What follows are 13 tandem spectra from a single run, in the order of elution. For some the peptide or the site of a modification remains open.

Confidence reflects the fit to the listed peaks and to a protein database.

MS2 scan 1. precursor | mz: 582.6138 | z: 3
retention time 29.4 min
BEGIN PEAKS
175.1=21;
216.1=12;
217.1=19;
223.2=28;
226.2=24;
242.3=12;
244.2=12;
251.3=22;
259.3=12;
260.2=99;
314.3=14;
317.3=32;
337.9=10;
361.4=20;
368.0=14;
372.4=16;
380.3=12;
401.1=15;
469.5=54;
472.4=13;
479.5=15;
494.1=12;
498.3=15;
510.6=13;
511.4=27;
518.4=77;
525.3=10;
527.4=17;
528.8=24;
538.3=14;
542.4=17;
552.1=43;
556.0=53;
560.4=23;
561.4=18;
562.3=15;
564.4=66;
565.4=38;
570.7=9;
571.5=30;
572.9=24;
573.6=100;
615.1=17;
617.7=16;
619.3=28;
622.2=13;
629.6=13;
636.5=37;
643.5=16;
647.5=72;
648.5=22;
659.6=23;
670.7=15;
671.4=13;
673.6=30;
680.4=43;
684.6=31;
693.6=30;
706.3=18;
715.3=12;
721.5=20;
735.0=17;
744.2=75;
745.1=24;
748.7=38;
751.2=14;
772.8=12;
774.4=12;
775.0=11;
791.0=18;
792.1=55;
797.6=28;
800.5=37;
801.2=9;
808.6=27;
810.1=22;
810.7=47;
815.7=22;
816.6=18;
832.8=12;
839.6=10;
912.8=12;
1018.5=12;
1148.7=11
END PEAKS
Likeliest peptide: YSQKEDK[Carbamidomethyl]YEEEIK, low; alternatively YSQK[Carbamidomethyl]EDKYEEEIK, very low; alternatively YSQKED[Carbamidomethyl]KYEEEIK, very low; alternatively YSQKE[Carbamidomethyl]DKYEEEIK, very low
The doubt is over which residue is modified.
Matched peaks for the first candidate:
| m/z | ion |
|---|---|
| 260.2 | y2 |
| 518.4 | y4 |
| 647.5 | y5 |
| 810.7 | y6 |
| 498.3 | y7++ |
| 556.0 | y8++ |
| 684.6 | y10++ |
| 748.7 | y11++ |
| 792.1 | y12++ |
| 251.3 | b2 |
| 636.5 | b5 |
| 615.1 | b9++ |
| 744.2 | b11++ |
| 800.5 | b12++ |
| 242.3 | y2-H2O |
| 223.2 | a2 |
| 648.5 | y5 13C |

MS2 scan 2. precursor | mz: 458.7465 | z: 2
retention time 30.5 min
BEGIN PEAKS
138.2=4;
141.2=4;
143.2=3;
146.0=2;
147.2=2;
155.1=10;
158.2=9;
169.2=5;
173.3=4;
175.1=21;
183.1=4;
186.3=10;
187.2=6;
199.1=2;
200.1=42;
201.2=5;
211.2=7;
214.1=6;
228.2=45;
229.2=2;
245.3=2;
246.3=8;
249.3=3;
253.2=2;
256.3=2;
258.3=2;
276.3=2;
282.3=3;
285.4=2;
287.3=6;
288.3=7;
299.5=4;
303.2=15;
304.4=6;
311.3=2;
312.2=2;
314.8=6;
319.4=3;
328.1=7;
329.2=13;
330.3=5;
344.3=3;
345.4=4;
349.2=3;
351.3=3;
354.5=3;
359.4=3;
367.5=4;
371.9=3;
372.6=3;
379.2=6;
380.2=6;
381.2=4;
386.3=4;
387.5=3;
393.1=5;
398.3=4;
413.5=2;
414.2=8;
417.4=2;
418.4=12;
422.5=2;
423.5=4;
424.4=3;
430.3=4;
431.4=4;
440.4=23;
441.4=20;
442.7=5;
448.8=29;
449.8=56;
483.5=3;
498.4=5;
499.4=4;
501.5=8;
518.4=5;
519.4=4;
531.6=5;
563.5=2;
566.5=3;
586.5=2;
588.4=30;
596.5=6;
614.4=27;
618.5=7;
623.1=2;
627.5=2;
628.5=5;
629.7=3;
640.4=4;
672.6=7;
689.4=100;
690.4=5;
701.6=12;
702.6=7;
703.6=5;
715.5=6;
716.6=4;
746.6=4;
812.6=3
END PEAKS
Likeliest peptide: NLTGLN[Deamidated]QR, fairly high
Monoisotopic mass: 915.4774 Da | Precursor mass error: +1.1 ppm | Order not fixed by the main ion series: N1-L2
Matched peaks:
| m/z | ion |
|---|---|
| 175.1 | y1 |
| 303.2 | y2 |
| 418.4 | y3 |
| 588.4 | y5 |
| 689.4 | y6 |
| 228.2 | b2 |
| 329.2 | b3 |
| 386.3 | b4 |
| 614.4 | b6 |
| 158.2 | y1-NH3 |
| 211.2 | b2-NH3 |
| 200.1 | a2 |
| 449.8 | precursor-H2O++ |
| 690.4 | y6 13C |

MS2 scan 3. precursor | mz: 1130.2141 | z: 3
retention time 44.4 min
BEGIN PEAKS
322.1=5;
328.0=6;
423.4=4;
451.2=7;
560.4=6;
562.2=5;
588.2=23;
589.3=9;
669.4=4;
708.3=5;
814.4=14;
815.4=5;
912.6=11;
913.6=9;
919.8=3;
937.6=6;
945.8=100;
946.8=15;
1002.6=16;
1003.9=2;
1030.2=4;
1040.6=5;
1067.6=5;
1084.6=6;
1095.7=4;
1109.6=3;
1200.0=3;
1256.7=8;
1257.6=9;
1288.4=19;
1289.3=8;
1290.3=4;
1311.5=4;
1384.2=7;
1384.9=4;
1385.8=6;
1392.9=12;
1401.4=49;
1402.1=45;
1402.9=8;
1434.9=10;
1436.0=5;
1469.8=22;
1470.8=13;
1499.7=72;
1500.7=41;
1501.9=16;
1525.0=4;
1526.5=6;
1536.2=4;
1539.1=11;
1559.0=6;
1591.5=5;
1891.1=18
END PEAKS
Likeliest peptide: HALEHPEPESEQN[Deamidated]GLERPGSGRETPQPIPAQ, medium; alternatively HALEHPEPESEQ[Deamidated]NGLERPGSGRETPQPIPAQ, very low
The doubt is over which residue is modified.
Matched peaks for the first candidate:
| m/z | ion |
|---|---|
| 1434.9 | y14 |
| 945.8 | y18++ |
| 1288.4 | y24++ |
| 1401.4 | y26++ |
| 1469.8 | y27++ |
| 322.1 | b3 |
| 451.2 | b4 |
| 588.2 | b5 |
| 814.4 | b7 |
| 1040.6 | b9 |
| 1256.7 | b11 |
| 1384.9 | b12 |
| 1499.7 | b13 |
| 1109.6 | b10-H2O |
| 589.3 | b5 13C |
| 815.4 | b7 13C |
| 1436.0 | y14 13C |
| 1500.7 | b13 13C |

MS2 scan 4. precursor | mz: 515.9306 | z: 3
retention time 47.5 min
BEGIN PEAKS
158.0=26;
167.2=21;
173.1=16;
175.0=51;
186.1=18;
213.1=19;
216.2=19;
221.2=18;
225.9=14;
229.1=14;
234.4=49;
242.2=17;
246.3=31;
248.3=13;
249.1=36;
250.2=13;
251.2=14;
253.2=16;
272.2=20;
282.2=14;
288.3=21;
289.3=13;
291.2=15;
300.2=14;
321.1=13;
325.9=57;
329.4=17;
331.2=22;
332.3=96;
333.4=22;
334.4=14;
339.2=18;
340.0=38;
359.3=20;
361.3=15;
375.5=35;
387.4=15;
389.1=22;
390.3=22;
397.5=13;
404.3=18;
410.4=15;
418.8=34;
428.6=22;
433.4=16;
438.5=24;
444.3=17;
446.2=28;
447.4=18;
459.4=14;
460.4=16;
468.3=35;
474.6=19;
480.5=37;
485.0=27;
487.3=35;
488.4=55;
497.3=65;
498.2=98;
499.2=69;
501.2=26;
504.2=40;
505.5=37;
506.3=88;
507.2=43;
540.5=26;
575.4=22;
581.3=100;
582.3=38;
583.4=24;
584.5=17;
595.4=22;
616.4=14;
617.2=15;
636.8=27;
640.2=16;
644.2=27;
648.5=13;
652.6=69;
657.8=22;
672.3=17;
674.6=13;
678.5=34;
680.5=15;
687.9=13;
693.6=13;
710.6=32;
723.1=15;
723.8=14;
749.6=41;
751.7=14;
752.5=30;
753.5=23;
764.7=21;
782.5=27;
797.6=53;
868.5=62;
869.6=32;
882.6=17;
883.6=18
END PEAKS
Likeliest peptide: C[Carbamidomethyl]LH[Carbamidomethyl]PLASETFVSK, low; alternatively [Carbamidomethyl]-C[Carbamidomethyl]LHPLASETFVSK, very low
The doubt is over which residue is modified.
Matched peaks for the first candidate:
| m/z | ion |
|---|---|
| 234.4 | y2 |
| 480.5 | y4 |
| 581.3 | y5 |
| 710.6 | y6 |
| 797.6 | y7 |
| 868.5 | y8 |
| 468.3 | b3 |
| 678.5 | b5 |
| 340.0 | b5++ |
| 749.6 | b6 |
| 375.5 | b6++ |
| 418.8 | b7++ |
| 246.3 | a2 |
| 582.3 | y5 13C |
| 869.6 | y8 13C |

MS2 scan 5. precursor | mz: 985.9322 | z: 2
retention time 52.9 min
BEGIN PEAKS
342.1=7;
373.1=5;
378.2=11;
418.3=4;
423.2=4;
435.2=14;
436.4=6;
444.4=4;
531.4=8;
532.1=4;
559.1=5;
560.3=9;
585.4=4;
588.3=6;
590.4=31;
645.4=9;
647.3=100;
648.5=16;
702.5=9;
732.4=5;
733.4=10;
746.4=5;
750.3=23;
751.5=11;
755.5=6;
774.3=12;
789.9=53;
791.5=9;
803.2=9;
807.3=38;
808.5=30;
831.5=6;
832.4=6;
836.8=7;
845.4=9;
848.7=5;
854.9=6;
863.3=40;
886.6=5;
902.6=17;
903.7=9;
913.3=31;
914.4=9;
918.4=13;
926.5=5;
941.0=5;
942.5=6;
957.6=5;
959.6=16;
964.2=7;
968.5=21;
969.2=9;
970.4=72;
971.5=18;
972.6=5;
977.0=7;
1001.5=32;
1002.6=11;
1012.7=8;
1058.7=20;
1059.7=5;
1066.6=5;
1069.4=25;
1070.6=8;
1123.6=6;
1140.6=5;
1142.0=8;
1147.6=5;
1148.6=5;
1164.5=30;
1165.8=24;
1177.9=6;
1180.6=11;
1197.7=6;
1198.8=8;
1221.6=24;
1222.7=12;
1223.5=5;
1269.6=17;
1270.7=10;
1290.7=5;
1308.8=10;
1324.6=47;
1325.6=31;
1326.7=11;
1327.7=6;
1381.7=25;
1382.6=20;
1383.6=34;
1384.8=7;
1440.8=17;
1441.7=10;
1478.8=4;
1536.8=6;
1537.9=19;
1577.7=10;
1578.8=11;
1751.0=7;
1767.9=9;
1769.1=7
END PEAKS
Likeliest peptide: unidentified

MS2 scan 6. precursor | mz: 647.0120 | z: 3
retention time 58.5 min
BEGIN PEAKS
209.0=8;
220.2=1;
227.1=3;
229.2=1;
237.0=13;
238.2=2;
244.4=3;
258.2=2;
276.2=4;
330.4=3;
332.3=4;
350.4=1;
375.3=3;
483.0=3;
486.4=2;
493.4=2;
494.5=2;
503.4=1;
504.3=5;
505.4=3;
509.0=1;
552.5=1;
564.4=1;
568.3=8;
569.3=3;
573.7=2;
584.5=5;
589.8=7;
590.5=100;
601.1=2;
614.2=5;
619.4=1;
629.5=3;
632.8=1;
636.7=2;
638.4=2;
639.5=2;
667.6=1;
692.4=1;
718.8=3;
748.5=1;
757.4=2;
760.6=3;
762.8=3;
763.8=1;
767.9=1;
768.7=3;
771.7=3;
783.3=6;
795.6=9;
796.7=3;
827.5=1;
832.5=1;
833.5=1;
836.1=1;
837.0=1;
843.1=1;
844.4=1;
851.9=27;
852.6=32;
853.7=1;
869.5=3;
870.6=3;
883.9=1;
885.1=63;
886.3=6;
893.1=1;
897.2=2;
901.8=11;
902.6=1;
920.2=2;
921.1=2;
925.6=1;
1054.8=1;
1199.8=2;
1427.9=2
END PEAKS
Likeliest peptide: unidentified

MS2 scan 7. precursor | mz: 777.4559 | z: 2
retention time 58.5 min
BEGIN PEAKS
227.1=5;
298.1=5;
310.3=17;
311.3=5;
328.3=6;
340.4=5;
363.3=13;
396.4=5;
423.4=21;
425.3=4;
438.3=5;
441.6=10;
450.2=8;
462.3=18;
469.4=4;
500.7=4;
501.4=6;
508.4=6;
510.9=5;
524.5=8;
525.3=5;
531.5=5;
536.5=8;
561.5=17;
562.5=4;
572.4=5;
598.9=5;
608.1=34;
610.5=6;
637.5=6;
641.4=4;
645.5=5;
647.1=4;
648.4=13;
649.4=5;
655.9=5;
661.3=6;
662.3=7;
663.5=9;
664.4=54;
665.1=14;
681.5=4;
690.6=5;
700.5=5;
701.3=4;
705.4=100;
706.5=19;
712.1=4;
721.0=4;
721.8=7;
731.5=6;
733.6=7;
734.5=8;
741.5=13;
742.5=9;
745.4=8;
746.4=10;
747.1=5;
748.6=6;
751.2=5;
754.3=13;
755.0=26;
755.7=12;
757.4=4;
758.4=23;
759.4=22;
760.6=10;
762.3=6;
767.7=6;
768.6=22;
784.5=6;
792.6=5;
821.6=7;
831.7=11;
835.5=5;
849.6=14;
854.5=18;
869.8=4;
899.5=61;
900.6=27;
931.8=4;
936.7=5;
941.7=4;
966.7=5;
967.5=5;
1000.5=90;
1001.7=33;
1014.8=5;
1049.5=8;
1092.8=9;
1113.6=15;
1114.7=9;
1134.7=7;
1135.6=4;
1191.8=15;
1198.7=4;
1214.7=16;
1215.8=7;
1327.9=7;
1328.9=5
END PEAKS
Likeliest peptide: no confident match

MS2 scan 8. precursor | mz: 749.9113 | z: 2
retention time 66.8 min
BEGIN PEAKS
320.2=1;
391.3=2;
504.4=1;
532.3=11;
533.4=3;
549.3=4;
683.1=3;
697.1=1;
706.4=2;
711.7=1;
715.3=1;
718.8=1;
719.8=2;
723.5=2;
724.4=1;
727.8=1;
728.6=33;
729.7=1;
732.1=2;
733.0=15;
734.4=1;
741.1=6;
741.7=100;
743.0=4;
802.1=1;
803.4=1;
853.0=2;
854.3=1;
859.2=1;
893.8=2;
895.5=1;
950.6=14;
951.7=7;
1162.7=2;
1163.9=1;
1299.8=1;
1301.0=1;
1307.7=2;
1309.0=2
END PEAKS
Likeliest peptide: [Carbamyl]-RHPDYSVSLLLR, low
Matched peaks:
| m/z | ion |
|---|---|
| 950.6 | y8 |
| 549.3 | b4 |
| 532.3 | b4-NH3 |
| 1307.7 | b11-NH3 |
| 741.1 | precursor-H2O++ |
| 951.7 | y8 13C |

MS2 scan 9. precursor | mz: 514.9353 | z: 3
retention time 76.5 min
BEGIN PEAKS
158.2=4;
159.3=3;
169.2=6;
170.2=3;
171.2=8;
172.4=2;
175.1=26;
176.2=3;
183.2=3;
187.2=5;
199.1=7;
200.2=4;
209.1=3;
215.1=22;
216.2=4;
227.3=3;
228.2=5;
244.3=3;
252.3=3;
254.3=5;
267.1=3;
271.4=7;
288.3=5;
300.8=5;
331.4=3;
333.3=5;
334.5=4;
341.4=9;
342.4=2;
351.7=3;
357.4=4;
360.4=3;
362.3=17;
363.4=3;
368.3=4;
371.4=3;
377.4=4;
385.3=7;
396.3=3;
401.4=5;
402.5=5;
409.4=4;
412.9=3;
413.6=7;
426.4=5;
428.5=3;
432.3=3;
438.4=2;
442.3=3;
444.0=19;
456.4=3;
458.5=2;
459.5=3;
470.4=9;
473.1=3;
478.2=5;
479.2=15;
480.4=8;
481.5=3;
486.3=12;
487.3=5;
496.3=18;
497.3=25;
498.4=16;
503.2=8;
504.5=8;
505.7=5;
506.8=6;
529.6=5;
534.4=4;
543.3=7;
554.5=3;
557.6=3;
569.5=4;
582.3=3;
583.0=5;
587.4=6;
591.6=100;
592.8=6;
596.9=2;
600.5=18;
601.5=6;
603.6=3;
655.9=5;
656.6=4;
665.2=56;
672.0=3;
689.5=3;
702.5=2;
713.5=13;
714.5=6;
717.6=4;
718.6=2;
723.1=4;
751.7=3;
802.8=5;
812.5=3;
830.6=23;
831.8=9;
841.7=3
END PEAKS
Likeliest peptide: VDFPQDQLAT[Dehydrated]LTGR, low; alternatively VDFPQDQLATLT[Dehydrated]GR, very low
The doubt is over which residue is modified.
Matched peaks for the first candidate:
| m/z | ion |
|---|---|
| 175.1 | y1 |
| 333.3 | y3 |
| 600.5 | y6 |
| 713.5 | y7 |
| 479.2 | y9++ |
| 591.6 | y11++ |
| 665.2 | y12++ |
| 215.1 | b2 |
| 362.3 | b3 |
| 587.4 | b5 |
| 830.6 | b7 |
| 363.4 | b3 13C |
| 601.5 | y6 13C |
| 714.5 | y7 13C |

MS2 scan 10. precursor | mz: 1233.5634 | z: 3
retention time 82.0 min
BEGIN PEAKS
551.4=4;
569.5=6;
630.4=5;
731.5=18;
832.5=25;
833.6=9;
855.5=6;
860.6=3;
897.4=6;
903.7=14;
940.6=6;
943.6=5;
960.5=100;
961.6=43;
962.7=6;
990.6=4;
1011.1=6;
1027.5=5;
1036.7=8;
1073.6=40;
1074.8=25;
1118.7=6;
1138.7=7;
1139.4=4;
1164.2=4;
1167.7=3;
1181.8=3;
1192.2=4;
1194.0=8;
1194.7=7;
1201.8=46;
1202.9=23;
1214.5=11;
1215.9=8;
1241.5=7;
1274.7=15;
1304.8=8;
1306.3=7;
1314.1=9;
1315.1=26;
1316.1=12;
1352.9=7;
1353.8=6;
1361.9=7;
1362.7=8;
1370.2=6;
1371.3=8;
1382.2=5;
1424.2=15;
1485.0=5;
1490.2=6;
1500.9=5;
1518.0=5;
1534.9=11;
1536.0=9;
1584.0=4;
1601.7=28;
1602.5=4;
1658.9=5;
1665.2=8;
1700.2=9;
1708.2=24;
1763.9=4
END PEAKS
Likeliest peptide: N[Deamidated]GNPNGEGLPHWPEYDEQEGYLQIGATTQQAQR, low; alternatively NGNPN[Deamidated]GEGLPHWPEYDEQEGYLQIGATTQQAQR, very low
The doubt is over which residue is modified.
Matched peaks for the first candidate:
| m/z | ion |
|---|---|
| 630.4 | y5 |
| 731.5 | y6 |
| 832.5 | y7 |
| 903.7 | y8 |
| 960.5 | y9 |
| 1073.6 | y10 |
| 1201.8 | y11 |
| 1534.9 | y14 |
| 1306.3 | y22++ |
| 1601.7 | y28++ |
| 1763.9 | y31++ |
| 1274.7 | b12 |
| 1500.9 | b14 |
| 1370.2 | b24++ |
| 1485.0 | b27++ |
| 943.6 | y9-NH3 |
| 1304.8 | b23-H2O++ |
| 833.6 | y7 13C |
| 961.6 | y9 13C |
| 1074.8 | y10 13C |
| 1202.9 | y11 13C |
| 1536.0 | y14 13C |

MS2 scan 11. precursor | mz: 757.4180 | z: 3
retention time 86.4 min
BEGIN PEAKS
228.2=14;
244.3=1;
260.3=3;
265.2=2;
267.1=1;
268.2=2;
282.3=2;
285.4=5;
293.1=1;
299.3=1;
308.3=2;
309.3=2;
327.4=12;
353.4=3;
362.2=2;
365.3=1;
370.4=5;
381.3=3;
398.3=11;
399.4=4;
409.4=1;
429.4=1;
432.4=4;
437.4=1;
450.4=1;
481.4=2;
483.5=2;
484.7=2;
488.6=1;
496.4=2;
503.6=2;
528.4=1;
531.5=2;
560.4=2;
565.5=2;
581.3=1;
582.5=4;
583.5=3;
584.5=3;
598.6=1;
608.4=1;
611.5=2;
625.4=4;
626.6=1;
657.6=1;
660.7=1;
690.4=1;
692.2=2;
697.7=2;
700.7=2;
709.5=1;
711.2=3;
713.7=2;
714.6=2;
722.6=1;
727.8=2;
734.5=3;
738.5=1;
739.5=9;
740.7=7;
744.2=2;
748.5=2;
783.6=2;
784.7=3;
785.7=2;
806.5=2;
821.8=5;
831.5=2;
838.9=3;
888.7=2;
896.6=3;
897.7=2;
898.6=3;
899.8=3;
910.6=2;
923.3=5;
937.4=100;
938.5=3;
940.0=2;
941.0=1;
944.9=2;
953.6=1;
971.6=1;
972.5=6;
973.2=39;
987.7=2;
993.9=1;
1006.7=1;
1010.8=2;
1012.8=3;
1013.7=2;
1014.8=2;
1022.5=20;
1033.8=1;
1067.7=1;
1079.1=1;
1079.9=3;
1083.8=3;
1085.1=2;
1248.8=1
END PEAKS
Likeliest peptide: LNVAPVSDIIEIK[Carbamidomethyl]SPDTFVR, low; alternatively LNVAPVSD[Carbamidomethyl]IIEIKSPDTFVR, very low
The doubt is over which residue is modified.
Matched peaks for the first candidate:
| m/z | ion |
|---|---|
| 734.5 | y6 |
| 838.9 | y14++ |
| 888.7 | y15++ |
| 937.4 | y16++ |
| 228.2 | b2 |
| 327.4 | b3 |
| 398.3 | b4 |
| 381.3 | b4-NH3 |
| 1022.5 | y18++ or b10 |
| 399.4 | b4 13C |

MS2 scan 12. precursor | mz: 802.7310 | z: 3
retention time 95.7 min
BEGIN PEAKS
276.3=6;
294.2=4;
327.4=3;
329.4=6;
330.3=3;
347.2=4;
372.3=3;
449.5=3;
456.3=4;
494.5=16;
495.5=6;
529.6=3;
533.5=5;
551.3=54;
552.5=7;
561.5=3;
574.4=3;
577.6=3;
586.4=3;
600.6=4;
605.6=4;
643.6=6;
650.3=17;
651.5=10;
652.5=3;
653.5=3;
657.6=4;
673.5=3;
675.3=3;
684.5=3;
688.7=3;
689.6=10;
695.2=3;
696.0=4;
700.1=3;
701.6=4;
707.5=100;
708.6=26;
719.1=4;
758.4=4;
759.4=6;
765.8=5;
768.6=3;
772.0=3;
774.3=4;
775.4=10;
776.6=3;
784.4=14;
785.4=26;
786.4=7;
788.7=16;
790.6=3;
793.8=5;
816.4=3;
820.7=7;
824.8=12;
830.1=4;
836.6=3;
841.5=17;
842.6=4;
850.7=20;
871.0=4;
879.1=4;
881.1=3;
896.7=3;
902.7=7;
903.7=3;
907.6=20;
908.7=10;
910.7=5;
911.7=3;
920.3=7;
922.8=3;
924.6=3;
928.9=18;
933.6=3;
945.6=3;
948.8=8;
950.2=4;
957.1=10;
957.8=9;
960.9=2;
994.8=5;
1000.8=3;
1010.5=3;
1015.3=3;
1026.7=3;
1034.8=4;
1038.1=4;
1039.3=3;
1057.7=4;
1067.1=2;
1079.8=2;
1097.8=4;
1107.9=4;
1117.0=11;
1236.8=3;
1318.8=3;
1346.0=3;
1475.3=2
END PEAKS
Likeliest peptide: LVDSKNFDDYMK[Carbamyl]SLGVGFATR, medium; alternatively LVDSK[Carbamyl]NFDDYMKSLGVGFATR, very low
The doubt is over which residue is modified.
Matched peaks for the first candidate:
| m/z | ion |
|---|---|
| 347.2 | y3 |
| 494.5 | y4 |
| 551.3 | y5 |
| 650.3 | y6 |
| 707.5 | y7 |
| 907.6 | y9 |
| 657.6 | b6 |
| 850.7 | b14++ |
| 928.9 | b16++ |
| 957.1 | b17++ |
| 1117.0 | b20++ |
| 841.5 | b14-H2O++ |
| 495.5 | y4 13C |
| 552.5 | y5 13C |
| 708.6 | y7 13C |
| 908.7 | y9 13C |

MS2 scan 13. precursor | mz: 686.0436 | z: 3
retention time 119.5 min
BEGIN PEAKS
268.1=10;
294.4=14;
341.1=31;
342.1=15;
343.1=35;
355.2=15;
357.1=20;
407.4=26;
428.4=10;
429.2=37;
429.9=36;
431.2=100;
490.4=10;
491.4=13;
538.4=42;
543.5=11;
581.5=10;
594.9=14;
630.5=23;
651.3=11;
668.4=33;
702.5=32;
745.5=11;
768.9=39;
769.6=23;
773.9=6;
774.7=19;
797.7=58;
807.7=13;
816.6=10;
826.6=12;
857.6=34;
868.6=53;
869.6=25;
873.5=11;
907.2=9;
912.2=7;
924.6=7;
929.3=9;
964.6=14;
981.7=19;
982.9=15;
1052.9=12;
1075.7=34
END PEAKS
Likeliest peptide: [Carbamidomethyl]-KLDQDTVFALANYILFK, very low; alternatively KLDQD[Carbamidomethyl]TVFALANYILFK, very low; alternatively KLD[Carbamidomethyl]QDTVFALANYILFK, very low; alternatively K[Carbamidomethyl]LDQDTVFALANYILFK, very low
The doubt is over which residue is modified.
Matched peaks for the first candidate:
| m/z | ion |
|---|---|
| 294.4 | y2 |
| 407.4 | y3 |
| 797.7 | y6 |
| 868.6 | y7 |
| 981.7 | y8 |
| 491.4 | y8++ |
| 857.6 | b7 |
| 1075.7 | b9 |
| 538.4 | b9++ |
| 594.9 | b10++ |
| 630.5 | b11++ |
| 768.9 | b13++ |
| 816.6 | b14-H2O++ |
| 869.6 | y7 13C |

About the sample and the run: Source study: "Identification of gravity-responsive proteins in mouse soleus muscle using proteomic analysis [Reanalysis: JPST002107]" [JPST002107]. The sample was prepared from Mus musculus. Experimental condition: strain: C57BL/6J; material: soleus muscle; treatment: spaceflight. Proteins were proteolysed with trypsin. Acquisition instrument: LTQ Orbitrap Elite. Expect fragment mass errors of up to 0.5 m/z.